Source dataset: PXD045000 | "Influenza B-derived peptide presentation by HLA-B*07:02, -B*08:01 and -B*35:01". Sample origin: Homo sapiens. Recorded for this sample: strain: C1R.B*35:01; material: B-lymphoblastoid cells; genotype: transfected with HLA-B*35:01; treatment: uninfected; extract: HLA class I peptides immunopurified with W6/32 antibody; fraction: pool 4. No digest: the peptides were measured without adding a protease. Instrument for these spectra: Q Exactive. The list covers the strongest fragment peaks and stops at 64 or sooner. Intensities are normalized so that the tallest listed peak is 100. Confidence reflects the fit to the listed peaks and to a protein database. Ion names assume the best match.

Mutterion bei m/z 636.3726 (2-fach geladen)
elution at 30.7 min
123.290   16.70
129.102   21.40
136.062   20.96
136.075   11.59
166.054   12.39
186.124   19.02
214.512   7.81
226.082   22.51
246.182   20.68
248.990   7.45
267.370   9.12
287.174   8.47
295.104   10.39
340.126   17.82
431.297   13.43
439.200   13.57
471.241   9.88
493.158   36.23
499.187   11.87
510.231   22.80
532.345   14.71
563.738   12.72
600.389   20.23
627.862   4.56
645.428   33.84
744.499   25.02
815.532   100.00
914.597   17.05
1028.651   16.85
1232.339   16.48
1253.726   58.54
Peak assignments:
186.124	internal GK
226.082	b2-H2O
246.182	y2
340.126	b4-H2O
431.297	y4
439.200	b5-H2O
510.231	b6-H2O
532.345	y5
627.862	parent-NH3^2
645.428	y6
744.499	y7
815.532	y8
914.597	y9
1028.651	y11
Best candidate: ENGGVAVLTGKKV
Confidence: confident, 99%
Modifications: none | Molecular formula: C55H98N16O18 | Calculated monoisotopic mass: 1270.7245 Da | Error: +4.8 ppm | Explained intensity: 54% | Cleavages seen: 8 of 12 | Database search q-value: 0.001 | Neutral mass: 1270.731 Da | Order not shown by the fragments: E1-N2, G10-K11, K12-V13